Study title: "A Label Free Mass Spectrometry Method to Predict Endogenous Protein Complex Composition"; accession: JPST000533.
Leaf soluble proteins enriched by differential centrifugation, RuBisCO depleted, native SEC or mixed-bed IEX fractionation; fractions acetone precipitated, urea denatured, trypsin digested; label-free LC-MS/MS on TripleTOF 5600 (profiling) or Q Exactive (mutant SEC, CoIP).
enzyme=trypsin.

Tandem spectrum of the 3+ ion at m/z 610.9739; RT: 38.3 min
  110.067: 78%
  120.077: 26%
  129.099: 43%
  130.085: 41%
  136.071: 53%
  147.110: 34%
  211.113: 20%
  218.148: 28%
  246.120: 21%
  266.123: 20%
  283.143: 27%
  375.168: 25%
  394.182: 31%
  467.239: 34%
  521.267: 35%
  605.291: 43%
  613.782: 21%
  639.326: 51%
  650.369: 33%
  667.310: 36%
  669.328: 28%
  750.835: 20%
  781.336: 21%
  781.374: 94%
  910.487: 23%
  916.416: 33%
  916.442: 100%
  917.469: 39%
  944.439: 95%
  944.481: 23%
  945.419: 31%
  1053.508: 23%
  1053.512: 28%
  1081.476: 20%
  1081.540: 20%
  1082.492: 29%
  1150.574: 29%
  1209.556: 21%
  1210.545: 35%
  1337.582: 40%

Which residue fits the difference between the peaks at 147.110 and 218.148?
The spacing comes out at 71.038. That corresponds to alanine (A), residue mass 71.037.

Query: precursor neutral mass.
1829.900 Da. Working: subtract the proton mass 1.00728 from the m/z, then multiply by 3.

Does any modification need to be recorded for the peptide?
The answer is no.

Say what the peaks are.
y1 147.110
y2 218.148
b3 467.239
b5 667.310
b6 781.374
b7 944.439
b8 1081.476
b9 1209.556
b10 1337.582
b11++ 750.835
y1-NH3 130.085
a2 283.143
a5 639.326
parent-NH3+++ 605.291
internal HQQ 394.182
immonium F 120.077

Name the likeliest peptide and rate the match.
FYRAENYHQQYLAK - 99%

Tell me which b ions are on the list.
b3, b5, b6, b7, b8, b9, b10 and b11.

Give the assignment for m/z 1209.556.
m/z 1209.556 represents b9, namely the first 9 residues (FYRAENYHQ), charge 1+.